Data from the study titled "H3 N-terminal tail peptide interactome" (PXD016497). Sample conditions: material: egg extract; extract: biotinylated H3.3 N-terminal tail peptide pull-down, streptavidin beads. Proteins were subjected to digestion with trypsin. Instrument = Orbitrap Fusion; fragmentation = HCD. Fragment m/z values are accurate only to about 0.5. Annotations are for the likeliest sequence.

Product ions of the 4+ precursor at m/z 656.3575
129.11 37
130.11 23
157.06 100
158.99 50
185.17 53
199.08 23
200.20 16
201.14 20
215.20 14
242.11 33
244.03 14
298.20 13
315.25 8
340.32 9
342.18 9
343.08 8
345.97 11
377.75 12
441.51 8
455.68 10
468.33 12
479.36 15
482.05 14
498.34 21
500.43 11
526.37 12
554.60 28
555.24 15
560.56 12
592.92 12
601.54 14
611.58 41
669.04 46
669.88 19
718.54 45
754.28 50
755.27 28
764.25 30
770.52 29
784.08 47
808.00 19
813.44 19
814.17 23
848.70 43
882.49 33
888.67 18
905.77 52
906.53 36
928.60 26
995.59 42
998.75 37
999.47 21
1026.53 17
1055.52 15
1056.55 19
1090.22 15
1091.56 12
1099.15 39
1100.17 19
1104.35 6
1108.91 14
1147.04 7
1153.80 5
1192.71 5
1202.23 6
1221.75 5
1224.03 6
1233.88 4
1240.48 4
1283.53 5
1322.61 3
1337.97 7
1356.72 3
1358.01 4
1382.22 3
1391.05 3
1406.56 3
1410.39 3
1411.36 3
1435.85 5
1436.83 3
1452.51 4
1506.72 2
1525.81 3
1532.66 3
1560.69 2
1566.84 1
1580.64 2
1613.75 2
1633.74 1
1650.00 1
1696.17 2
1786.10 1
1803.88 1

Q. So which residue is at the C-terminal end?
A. K, lysine.

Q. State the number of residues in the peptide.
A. Peptide length = 23 residues.

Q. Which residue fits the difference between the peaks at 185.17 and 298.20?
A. The two peaks differ by 113.03; this matches leucine or isoleucine (L/I), residue mass 113.08.

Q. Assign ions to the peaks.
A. a2 (157.06); b2 (185.17); y16++ (905.77); immonium W (158.99); y7 (754.28); y14++ (784.08); y12++ (669.04); y13++ (718.54); y15++ (848.70); y9 (995.59); y11++ (611.58); y19++ (1099.15); y17++ (998.75); y1-H2O (129.11); y8 (882.49); y7 iso1 (755.27); y9++ (498.34); b7 (813.44); b9 (1056.55); y19-H2O++ (1090.22); y18++ (1055.52); y13+++ (479.36); y10 (1108.91); b3 (298.20); y7++ (377.75); y10-NH3 (1091.56); y13 (1435.85); y11 (1221.75); y13 iso1 (1436.83); y14 (1566.84)

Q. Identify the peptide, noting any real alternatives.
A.
1) AILQSNWNEMVDLILKPRPGAEK, probability 98%